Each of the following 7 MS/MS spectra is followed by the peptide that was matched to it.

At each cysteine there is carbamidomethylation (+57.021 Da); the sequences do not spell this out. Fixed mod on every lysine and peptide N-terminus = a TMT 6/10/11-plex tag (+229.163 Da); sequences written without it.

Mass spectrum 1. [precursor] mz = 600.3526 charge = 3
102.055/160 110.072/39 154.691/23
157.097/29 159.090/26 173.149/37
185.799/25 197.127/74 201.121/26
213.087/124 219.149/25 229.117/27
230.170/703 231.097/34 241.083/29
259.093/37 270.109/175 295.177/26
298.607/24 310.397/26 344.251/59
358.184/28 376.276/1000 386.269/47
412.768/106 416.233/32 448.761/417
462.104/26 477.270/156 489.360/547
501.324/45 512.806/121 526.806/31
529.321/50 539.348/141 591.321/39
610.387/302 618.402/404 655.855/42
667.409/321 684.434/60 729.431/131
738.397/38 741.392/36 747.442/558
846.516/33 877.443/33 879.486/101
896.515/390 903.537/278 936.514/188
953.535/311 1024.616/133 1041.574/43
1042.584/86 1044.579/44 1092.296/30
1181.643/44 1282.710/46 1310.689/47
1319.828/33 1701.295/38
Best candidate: RLGAGPDGVEEIK (0.99)
Formula: C73[13C]8H137N19[15N]2O24
Theoretical neutral mass: 1798.0354 Da
Error: +0.3 ppm
Intensity explained: 84%
Protein match: Ribosomal protein S6 kinase alpha-3 (RPS6KA3, P51812)
Residues the ladder does not order: L2-G5, P6-D7
Peak annotations:
376.276  y1
230.170  intact tag
747.442  y4
489.360  y2
448.761  b7++
618.402  y3
896.515  b7
667.409  b5-NH3
953.535  b8
610.387  b4-NH3
903.537  y6
936.514  b8-NH3
270.109  internal GPD
102.055  imm E
477.270  b8++
539.348  b3-NH3
729.431  y4-H2O
213.087  internal PD
879.486  b7-NH3
684.434  b5
1310.689  b11
386.269  b1
1181.643  b10
655.855  b11++
591.321  b10++
259.093  internal EE
231.097  internal EE-CO
846.516  y5
526.806  b9++
157.097  internal GV
241.083  internal EE-H2O
229.117  internal VE
201.121  internal VE-CO

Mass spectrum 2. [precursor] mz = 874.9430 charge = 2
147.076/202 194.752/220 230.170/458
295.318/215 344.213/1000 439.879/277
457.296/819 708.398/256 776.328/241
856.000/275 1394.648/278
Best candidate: NLNHSLPSDFTFQ (0.85)
Formula: C76[13C]4H118N19[15N]O24
Theoretical neutral mass: 1747.8732 Da
Error: -1.0 ppm
Intensity explained: 64%
Protein match: Serine/threonine-protein kinase 38 (STK38, Q15208)
Residues the ladder does not order: N3-H4, S5-F12
Peak annotations:
344.213  b1
457.296  b2
230.170  intact tag
708.398  b4
147.076  y1

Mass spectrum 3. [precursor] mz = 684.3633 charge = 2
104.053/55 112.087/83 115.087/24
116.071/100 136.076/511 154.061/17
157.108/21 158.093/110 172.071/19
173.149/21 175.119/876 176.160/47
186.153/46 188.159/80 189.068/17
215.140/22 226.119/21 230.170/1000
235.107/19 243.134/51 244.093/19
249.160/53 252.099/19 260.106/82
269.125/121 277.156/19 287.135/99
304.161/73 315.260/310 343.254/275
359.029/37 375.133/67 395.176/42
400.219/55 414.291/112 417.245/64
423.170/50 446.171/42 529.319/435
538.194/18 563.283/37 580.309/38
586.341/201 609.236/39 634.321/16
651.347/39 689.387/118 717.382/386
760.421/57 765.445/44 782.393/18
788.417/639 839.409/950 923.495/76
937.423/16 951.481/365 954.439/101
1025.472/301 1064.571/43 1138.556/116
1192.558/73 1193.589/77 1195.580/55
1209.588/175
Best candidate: IADGMAYIER (0.99)
Formula: C57[13C]4H99N14[15N]O18S
Theoretical neutral mass: 1366.7118 Da
Error: +0.2 ppm
Intensity explained: 85%
Protein match: Tyrosine-protein kinase Yes (YES1, P07947)
Residues the ladder does not order: none
Peak annotations:
230.170  intact tag
839.409  y7
175.119  y1
788.417  b6
136.076  imm Y
529.319  b3
717.382  b5
951.481  b7
315.260  a1
1025.472  y9
343.254  b1
586.341  b4
689.387  a5
414.291  b2
158.093  y1-NH3
954.439  y8
287.135  y2-NH3
112.087  imm R-NH3
260.106  internal GMA
304.161  y2
375.133  internal ADGM
417.245  y3
760.421  a6
400.219  y3-NH3
104.053  imm M
249.160  internal YI-CO
243.134  internal IE
423.170  internal GMAY
1064.571  b8
651.347  y5
580.309  y4
563.283  y4-NH3
215.140  internal IE-CO
157.108  y1-H2O
244.093  internal ADG
235.107  internal AY
277.156  internal YI
782.393  y6
189.068  internal GM
634.321  y5-NH3

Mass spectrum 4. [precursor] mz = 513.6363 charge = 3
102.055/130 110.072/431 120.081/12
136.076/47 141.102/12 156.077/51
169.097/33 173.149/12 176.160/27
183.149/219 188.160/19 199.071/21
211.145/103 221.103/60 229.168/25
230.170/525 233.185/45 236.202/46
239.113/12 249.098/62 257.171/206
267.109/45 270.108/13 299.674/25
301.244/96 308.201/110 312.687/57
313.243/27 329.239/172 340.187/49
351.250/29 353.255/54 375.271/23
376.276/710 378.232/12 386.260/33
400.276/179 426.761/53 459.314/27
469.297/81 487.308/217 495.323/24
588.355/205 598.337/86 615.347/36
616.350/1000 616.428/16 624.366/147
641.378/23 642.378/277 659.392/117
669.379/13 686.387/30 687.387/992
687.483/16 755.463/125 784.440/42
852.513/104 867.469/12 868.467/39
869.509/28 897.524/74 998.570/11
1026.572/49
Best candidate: VASEAPLEHK (0.99)
Formula: C63[13C]8H117N15[15N]2O20
Theoretical neutral mass: 1537.8870 Da
Error: +0.1 ppm
Intensity explained: 88%
Protein match: Serine/threonine-protein kinase Nek9 (NEK9, Q8TD19)
Residues the ladder does not order: none
Peak annotations:
616.350  b4
687.387  b5
376.276  y1
230.170  intact tag
110.072  imm H
642.378  y3
183.149  internal PL-CO
487.308  b3
257.171  y2++
588.355  a4
400.276  b2
329.239  b1
624.366  y3-H2O
102.055  imm E
755.463  y4
659.392  a5
852.513  y5
211.145  internal PL
301.244  a1
598.337  b4-H2O
469.297  b3-H2O
897.524  b7
249.098  internal EH-H2O
312.687  y3-H2O++
426.761  y5++
1026.572  b8
340.187  internal PLE
267.109  internal EH
784.440  b6
169.097  internal AP
459.314  a3
495.323  y2-H2O
669.379  b5-H2O
378.232  y4++
239.113  internal EH-CO
141.102  internal AP-CO
998.570  a8

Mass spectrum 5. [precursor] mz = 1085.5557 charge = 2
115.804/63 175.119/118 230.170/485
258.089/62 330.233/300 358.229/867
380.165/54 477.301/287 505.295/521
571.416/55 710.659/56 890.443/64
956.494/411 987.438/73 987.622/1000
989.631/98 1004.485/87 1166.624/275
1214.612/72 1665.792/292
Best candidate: QFPCQNPLPVNSGQAQR (0.90)
Formula: C90[13C]4H149N28[15N]O28S
Theoretical neutral mass: 2169.0952 Da
Error: +0.8 ppm
Intensity explained: 75%
Protein match: Aurora kinase A (AURKA, O14965)
Residues the ladder does not order: P3-Q5, P7-L8, P9-Q16
Peak annotations:
358.229  b1
505.295  b2
230.170  intact tag
956.494  y9
330.233  a1
1665.792  y15
477.301  a2
1166.624  y11
175.119  y1
1004.485  b6
987.438  b6-NH3
1214.612  b8
890.443  b5
258.089  internal PC

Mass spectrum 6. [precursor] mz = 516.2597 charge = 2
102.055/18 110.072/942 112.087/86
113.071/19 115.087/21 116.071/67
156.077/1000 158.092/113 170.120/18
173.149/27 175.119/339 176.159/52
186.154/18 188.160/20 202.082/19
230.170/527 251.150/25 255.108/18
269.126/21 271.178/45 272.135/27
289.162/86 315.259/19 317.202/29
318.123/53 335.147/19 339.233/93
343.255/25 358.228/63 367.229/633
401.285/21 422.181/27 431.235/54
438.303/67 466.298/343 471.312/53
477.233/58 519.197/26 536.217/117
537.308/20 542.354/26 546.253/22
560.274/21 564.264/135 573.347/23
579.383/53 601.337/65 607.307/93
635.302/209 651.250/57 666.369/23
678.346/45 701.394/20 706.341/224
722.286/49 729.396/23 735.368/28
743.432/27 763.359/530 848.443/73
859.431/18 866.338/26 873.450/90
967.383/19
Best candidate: SCSAAGLH (0.99)
Formula: C39[13C]4H71N12[15N]O14S
Theoretical neutral mass: 1030.5069 Da
Error: -2.0 ppm
Intensity explained: 54%
Protein match: 5'-AMP-activated protein kinase catalytic subunit alpha-2 (PRKAA2, P54646)
Residues the ladder does not order: none
Peak annotations:
156.077  y1
110.072  imm H
763.359  b6
230.170  intact tag
706.341  b5
635.302  b4
564.264  b3
607.307  a4
477.233  b2
678.346  a5
317.202  b1
735.368  a6
251.150  y2-H2O
546.253  b3-H2O

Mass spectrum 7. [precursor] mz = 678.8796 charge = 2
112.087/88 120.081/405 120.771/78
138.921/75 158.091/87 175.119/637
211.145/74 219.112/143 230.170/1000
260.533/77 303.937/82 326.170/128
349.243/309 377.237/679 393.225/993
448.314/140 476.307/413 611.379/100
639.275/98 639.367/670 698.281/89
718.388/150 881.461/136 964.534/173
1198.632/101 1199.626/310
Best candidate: FVYPLDFAR (0.99)
Formula: C64[13C]4H98N13[15N]O15
Theoretical neutral mass: 1355.7441 Da
Error: +0.4 ppm
Intensity explained: 87%
Residues the ladder does not order: P4-D6, F7-A8
Peak annotations:
230.170  intact tag
393.225  y3
377.237  b1
639.367  b3
175.119  y1
476.307  b2
120.081  imm F
349.243  a1
964.534  b6
718.388  y6
219.112  internal FA
448.314  a2
881.461  y7
326.170  internal PLD
611.379  a3
112.087  imm R-NH3
158.091  y1-NH3
211.145  internal PL

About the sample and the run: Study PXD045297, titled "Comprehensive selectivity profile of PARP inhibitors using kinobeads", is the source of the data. Origin (species): Homo sapiens. Cleavage enzyme: trypsin.